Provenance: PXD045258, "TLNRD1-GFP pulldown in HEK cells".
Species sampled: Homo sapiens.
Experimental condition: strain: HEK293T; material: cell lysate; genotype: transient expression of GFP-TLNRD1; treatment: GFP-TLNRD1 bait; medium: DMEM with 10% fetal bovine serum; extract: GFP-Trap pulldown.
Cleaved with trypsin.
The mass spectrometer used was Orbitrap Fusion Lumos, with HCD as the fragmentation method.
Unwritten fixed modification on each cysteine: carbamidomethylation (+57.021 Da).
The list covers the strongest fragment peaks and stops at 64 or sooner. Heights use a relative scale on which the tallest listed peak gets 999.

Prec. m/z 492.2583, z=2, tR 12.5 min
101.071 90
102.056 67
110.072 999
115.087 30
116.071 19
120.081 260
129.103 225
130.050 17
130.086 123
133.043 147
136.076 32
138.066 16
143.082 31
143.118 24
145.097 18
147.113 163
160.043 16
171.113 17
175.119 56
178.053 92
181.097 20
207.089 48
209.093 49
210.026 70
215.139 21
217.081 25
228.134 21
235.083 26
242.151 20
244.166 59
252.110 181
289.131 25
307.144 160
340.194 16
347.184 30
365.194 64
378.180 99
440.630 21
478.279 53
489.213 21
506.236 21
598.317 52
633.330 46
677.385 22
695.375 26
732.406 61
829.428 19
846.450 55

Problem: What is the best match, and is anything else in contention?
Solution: HNLLQACK [0.99]

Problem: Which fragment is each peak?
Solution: 101.071 = imm(Q); 110.072 = imm(H); 129.103 = y1-H2O; 130.086 = y1-NH3; 133.043 = imm(C(cam)); 147.113 = y1; 228.134 = internal-NL; 235.083 = b2-NH3; 242.151 = internal-LQ; 252.110 = b2; 289.131 = y2-H2O; 307.144 = y2; 347.184 = b3-H2O; 365.194 = b3; 378.180 = y3; 478.279 = b4; 489.213 = y4-NH3; 506.236 = y4; 732.406 = y6; 829.428 = y7-NH3; 846.450 = y7

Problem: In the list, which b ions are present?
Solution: b2, b3 and b4.

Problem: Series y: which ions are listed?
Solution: y1, y2, y3, y4, y6 and y7.

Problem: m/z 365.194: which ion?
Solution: The ion observed at m/z 365.194 is b3. It represents the first 3 residues (HNL), charge 1+.

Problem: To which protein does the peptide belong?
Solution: Structural maintenance of chromosomes protein 1A (SMC1A, Q14683), residues 927 to 934.